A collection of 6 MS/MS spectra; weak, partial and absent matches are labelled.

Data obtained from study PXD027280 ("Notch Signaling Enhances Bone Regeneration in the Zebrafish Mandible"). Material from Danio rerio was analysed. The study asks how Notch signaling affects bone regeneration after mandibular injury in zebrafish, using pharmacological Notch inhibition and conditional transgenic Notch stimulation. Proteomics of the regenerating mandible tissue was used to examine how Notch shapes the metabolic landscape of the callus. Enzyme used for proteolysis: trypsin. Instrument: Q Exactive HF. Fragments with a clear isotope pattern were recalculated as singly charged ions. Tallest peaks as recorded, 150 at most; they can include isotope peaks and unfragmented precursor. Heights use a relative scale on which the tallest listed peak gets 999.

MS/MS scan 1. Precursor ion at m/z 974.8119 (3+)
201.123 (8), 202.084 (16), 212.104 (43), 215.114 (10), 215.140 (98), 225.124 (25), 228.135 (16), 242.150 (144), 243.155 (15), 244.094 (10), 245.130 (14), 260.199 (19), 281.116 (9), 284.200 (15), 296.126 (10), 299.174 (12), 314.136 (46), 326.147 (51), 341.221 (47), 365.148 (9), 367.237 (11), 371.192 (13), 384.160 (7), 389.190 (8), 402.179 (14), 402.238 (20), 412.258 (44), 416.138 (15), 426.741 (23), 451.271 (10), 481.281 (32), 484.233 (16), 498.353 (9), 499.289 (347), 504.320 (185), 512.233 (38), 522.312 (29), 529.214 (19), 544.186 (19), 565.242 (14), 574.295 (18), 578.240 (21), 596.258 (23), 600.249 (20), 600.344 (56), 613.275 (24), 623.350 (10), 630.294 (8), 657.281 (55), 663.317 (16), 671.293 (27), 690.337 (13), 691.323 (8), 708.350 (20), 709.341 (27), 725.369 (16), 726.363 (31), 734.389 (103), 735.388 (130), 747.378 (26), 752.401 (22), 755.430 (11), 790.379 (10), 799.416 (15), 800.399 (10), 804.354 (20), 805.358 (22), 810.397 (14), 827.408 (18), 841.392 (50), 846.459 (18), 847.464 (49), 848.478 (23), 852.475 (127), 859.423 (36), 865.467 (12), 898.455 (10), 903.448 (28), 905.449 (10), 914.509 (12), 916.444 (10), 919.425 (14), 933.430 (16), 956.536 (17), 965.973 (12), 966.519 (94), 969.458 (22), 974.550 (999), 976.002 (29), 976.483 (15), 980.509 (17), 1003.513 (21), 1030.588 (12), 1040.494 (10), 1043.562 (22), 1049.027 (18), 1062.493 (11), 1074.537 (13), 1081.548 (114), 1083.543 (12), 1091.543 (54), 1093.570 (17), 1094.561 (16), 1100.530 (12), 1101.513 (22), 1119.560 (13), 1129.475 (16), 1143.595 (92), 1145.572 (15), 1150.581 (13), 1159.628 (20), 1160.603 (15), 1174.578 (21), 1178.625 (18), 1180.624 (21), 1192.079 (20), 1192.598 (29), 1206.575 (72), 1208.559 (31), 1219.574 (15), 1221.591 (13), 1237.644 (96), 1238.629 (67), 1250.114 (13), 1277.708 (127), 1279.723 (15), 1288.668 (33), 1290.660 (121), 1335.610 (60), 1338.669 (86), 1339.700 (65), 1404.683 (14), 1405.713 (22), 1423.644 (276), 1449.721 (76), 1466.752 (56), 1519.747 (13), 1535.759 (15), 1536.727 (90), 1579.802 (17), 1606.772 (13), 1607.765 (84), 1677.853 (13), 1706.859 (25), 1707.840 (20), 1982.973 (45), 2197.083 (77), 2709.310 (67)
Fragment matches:
m/z 260.199: y2
m/z 504.320: y4
m/z 755.430: y6
m/z 852.475: y7
m/z 426.741: y7++
m/z 966.519: y8
m/z 1081.548: y9
m/z 1180.624: y10
m/z 1237.644: y11
m/z 1338.669: y12
m/z 1466.752: y13
m/z 1982.973: y17
m/z 2197.083: y19
m/z 1192.079: y20++
m/z 215.140: b2
m/z 726.363: b6
m/z 827.408: b7
m/z 1449.721: y13-NH3
m/z 725.369: y13-NH3++
m/z 708.350: b6-H2O
m/z 709.341: b6-NH3
m/z 284.200: a3
m/z 799.416: a7
m/z 326.147: PNN internal
m/z 402.179: NWT internal
m/z 613.275: PNNWT internal
Peptide call: LTPNNWTLDQC[+57.0215]IQTGVDNPGH[+57.0215]PFIK
Certainty: more likely than not

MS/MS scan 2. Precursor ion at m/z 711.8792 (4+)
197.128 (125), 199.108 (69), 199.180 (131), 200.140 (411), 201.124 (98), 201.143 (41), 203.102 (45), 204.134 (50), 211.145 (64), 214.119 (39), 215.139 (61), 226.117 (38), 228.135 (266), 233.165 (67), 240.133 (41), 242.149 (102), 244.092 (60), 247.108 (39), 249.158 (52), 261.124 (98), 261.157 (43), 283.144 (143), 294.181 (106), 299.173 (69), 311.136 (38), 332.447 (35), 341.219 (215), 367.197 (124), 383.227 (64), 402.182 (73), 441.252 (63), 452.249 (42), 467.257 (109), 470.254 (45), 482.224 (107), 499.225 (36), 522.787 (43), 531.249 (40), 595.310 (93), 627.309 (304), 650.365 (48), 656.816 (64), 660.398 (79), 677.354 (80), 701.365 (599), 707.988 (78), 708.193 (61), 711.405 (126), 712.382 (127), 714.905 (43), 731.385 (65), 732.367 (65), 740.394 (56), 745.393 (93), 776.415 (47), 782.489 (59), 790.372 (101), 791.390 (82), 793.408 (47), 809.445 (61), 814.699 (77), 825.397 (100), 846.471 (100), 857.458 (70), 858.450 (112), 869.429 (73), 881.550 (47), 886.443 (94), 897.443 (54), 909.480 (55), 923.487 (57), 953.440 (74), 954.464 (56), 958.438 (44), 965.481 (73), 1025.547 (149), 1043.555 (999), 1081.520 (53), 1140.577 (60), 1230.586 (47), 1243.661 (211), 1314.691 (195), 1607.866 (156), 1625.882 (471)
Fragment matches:
m/z 367.197: y3
m/z 482.224: y4
m/z 595.310: y5
m/z 809.445: y7
m/z 1043.555: y9
m/z 1243.661: y11
m/z 1314.691: y12
m/z 1625.882: y15
m/z 923.487: y17++
m/z 228.135: b2
m/z 299.173: b3
m/z 886.443: b8
m/z 1025.547: y9-H2O
m/z 1607.866: y15-H2O
m/z 467.257: b5-H2O
m/z 869.429: b8-NH3
m/z 200.140: a2
m/z 858.450: a8
m/z 197.128: TL-H2O internal
m/z 199.108: PT internal
m/z 201.124: SI internal
m/z 211.145: IP internal
m/z 215.139: TL internal
m/z 242.149: LQ internal
m/z 261.124: YP internal
m/z 383.227: PTLA internal
m/z 402.182: C[+57.0215]LQ internal
m/z 201.143: a2 13C
Peptide call: NIASVC[+57.0215]LQIGYPTLASIPHTIIN[+0.9840]GYK
Certainty: highly likely
Explained intensity: 50%
Protein's organism: Danio rerio

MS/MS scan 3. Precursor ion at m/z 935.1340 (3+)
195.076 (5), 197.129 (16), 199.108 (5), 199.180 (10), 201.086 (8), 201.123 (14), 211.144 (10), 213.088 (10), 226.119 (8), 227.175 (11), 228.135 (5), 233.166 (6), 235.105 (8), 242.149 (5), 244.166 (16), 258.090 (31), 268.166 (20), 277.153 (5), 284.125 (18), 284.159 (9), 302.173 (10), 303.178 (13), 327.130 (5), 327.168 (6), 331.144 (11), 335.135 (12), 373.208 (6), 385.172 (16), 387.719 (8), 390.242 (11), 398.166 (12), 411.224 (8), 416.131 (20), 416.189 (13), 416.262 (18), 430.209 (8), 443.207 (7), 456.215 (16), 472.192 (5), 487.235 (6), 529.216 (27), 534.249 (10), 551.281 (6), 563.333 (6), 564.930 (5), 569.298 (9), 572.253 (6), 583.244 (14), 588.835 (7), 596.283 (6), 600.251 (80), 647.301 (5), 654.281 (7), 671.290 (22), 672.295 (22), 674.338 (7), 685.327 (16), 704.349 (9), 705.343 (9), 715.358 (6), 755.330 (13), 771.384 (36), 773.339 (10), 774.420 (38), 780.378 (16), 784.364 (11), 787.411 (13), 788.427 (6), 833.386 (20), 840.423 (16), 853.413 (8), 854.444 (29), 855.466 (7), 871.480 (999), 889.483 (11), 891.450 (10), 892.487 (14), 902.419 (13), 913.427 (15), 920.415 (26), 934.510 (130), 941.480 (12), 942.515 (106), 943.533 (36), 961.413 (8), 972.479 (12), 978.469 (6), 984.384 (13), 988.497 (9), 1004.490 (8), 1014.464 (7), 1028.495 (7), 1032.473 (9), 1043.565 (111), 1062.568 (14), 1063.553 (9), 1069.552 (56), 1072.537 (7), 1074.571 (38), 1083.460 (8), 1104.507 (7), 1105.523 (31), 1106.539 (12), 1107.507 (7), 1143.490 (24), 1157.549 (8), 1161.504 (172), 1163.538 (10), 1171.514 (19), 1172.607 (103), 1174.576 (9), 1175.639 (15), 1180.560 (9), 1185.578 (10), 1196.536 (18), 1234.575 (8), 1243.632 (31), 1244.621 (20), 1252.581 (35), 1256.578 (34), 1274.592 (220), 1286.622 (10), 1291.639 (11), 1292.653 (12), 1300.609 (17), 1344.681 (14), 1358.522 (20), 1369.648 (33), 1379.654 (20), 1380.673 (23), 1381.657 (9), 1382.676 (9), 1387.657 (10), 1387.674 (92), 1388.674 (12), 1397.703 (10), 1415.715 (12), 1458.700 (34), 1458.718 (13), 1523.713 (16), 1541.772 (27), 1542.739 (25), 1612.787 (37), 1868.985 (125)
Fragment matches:
m/z 303.178: y2
m/z 416.262: y3
m/z 563.333: y4
m/z 774.420: y6
m/z 387.719: y6++
m/z 871.480: y7
m/z 942.515: y8
m/z 1043.565: y9
m/z 1172.607: y10
m/z 1243.632: y11
m/z 1344.681: y12
m/z 1415.715: y13
m/z 672.295: b8
m/z 773.339: b9
m/z 961.413: b11
m/z 1032.473: b12
m/z 1161.504: b13
m/z 1274.592: b14
m/z 1387.674: b15
m/z 1458.700: b16
m/z 854.444: y7-NH3
m/z 1397.703: y13-H2O
m/z 327.130: b4-H2O
m/z 398.166: b5-H2O
m/z 583.244: b7-H2O
m/z 654.281: b8-H2O
m/z 755.330: b9-H2O
m/z 1143.490: b13-H2O
m/z 1256.578: b14-H2O
m/z 1369.648: b15-H2O
m/z 1542.739: b17-NH3
m/z 1612.787: b18-H2O
m/z 199.180: LL-CO internal
m/z 201.086: AE internal
m/z 227.175: LL internal
m/z 242.149: IQ internal
m/z 1388.674: b15 13C
Peptide call: ATN[+0.9840]GAGQATSTAELLATAETAPPNFIQR as its M+1 isotope
Certainty: highly likely
Explained intensity: 58%
Protein's organism: Danio rerio

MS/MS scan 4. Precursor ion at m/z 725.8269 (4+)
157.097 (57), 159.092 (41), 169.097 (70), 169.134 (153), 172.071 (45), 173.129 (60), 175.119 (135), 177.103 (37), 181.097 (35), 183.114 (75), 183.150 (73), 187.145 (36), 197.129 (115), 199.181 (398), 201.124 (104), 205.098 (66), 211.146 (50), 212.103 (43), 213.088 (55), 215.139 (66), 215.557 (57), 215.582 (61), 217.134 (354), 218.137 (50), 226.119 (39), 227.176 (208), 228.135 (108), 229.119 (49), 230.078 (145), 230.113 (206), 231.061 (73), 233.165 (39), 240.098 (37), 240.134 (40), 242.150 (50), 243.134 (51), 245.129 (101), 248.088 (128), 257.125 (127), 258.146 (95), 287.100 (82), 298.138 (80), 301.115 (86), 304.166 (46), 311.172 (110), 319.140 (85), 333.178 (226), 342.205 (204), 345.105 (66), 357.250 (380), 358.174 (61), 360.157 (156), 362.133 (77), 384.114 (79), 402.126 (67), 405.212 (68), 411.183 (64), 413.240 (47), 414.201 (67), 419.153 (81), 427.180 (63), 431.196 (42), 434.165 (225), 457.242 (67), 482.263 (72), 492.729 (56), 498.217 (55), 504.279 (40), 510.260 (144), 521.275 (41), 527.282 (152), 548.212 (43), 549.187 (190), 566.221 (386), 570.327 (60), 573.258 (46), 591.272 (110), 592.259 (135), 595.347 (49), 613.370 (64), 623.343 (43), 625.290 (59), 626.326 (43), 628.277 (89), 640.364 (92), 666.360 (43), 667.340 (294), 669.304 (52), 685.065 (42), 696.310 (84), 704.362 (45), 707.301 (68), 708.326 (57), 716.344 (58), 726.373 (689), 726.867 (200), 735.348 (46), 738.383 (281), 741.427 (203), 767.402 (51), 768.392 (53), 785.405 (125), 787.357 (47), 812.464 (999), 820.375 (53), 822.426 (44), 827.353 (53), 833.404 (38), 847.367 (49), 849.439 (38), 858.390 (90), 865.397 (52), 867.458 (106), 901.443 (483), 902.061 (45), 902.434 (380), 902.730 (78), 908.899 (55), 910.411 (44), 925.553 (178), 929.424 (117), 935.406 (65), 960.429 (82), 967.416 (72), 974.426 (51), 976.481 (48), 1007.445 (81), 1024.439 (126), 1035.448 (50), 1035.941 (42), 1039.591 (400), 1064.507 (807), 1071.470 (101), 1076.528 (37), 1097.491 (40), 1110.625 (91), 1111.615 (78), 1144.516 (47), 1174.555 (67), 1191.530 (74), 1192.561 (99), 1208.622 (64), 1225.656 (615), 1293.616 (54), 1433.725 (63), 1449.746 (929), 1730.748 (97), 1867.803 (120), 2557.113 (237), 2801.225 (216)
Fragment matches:
m/z 333.178: y3
m/z 592.259: y6
m/z 820.375: y8
m/z 967.416: y9
m/z 1024.439: y10
m/z 1730.748: y17
m/z 1035.448: y20++
m/z 2557.113: y25
m/z 902.061: y26+++
m/z 2801.225: y27
m/z 197.129: b2
m/z 735.348: b14++
m/z 1097.491: b21++
m/z 258.146: y2-H2O
m/z 960.429: y10-CH4SO
m/z 707.301: y14-H2O++
m/z 625.290: b12-H2O++
m/z 169.134: a2
m/z 1035.941: y20++ 13C
Peptide call: VPFDASTLHDSPAMAAQHGM[+15.9949]IDSGN[+0.9840]GEK
Certainty: about even

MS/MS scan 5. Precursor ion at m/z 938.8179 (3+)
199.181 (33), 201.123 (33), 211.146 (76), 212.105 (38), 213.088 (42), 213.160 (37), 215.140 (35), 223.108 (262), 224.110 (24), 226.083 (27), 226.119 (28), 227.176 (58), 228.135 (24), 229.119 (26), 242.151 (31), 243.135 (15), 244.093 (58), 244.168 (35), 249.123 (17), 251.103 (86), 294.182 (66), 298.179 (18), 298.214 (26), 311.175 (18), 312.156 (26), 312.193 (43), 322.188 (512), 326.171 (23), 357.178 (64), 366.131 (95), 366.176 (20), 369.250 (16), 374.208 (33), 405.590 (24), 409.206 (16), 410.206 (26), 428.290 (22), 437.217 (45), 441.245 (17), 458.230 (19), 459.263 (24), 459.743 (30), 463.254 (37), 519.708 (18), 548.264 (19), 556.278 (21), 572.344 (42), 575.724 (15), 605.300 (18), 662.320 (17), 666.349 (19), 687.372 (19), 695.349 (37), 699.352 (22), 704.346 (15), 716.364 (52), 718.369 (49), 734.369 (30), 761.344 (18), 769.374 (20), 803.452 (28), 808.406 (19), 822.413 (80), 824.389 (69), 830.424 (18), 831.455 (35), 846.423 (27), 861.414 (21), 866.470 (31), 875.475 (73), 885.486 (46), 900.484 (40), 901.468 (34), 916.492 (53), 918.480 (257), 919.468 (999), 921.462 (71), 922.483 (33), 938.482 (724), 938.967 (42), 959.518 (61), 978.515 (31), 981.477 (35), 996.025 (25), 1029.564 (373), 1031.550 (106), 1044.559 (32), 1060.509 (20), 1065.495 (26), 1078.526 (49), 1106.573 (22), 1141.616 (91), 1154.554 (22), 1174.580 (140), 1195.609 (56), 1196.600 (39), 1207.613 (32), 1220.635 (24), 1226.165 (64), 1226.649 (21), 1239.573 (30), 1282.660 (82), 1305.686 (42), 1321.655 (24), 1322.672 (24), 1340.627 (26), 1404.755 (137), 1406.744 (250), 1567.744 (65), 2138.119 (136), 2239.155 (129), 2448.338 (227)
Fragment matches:
m/z 322.188: y2
m/z 437.217: y3
m/z 822.413: y7
m/z 919.468: y8
m/z 1195.609: y10
m/z 875.475: y15++
m/z 996.025: y17++
m/z 2138.119: y18
m/z 2239.155: y19
m/z 1282.660: y22++
m/z 251.103: b2
m/z 366.131: b3
m/z 824.389: b7
m/z 901.468: y8-H2O
m/z 866.470: y15-H2O++
m/z 223.108: a2
m/z 294.182: PLT-H2O internal
m/z 312.193: PLT internal
m/z 326.171: DPL internal
m/z 374.208: PIY internal
m/z 459.263: PLTF internal
m/z 572.344: PLTFI internal
m/z 224.110: a2 13C
Peptide call: SYDPLTFIQTDKPIYIPGQTVN[+0.9840]FR
Certainty: highly likely
Explained intensity: 38%
Protein's organism: Danio rerio

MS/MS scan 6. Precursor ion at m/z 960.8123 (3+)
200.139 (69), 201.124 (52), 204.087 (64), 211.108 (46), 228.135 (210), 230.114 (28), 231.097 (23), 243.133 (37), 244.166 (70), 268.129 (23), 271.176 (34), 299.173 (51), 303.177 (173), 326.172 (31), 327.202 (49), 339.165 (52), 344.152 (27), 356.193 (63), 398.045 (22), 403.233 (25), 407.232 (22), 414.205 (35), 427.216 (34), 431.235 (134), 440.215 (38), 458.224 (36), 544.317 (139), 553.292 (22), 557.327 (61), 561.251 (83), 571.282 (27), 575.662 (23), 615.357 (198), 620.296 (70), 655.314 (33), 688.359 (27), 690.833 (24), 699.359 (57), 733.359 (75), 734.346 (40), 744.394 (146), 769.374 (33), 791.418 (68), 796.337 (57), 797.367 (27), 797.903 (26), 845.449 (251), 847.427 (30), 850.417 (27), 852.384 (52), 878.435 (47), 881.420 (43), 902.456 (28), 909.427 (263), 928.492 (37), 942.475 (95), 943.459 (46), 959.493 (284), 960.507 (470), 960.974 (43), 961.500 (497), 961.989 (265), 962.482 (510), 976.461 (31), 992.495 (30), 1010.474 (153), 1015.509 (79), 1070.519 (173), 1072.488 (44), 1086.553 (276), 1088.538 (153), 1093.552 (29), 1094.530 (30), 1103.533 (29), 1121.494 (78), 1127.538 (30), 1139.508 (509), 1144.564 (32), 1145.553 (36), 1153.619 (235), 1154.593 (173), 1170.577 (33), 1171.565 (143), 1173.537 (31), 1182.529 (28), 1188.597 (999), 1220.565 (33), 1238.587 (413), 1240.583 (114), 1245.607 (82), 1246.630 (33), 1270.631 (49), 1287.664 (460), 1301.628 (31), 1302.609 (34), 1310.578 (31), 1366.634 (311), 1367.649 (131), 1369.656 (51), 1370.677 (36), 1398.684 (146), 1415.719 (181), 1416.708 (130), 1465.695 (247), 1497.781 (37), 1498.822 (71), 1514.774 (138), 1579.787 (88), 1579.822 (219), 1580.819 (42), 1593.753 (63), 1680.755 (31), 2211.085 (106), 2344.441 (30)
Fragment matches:
m/z 303.177: y3
m/z 431.235: y4
m/z 544.317: y5
m/z 615.357: y6
m/z 744.394: y7
m/z 845.449: y8
m/z 1188.597: y11
m/z 1287.664: y12
m/z 1415.719: y13
m/z 1514.774: y14
m/z 796.337: b6
m/z 909.427: b7
m/z 1010.474: b8
m/z 1139.508: b9
m/z 1238.587: b10
m/z 1366.634: b11
m/z 1465.695: b12
m/z 733.359: b12++
m/z 1593.753: b13
m/z 414.205: y4-NH3
m/z 942.475: y9-NH3
m/z 1070.519: y10-NH3
m/z 1170.577: y11-H2O
m/z 1171.565: y11-NH3
m/z 1270.631: y12-NH3
m/z 1398.684: y13-NH3
m/z 699.359: y13-H2O++
m/z 1497.781: y14-NH3
m/z 1121.494: b9-H2O
m/z 561.251: b9-H2O++
m/z 1220.565: b10-H2O
m/z 881.420: a7
m/z 200.139: VQ-CO internal
m/z 201.124: VT internal
m/z 228.135: VQ internal
m/z 230.114: TQ internal
m/z 231.097: TE internal
m/z 299.173: LQG internal
m/z 327.202: VQV internal
m/z 356.193: QVQ internal
m/z 458.224: ESQI internal
Peptide call: AWH[+57.0215]ESQITEVQVQVTQNTEALQGAR
Certainty: about even
Alternatives: AWHE[+57.0215]SQITEVQVQVTQNTEALQGAR - less likely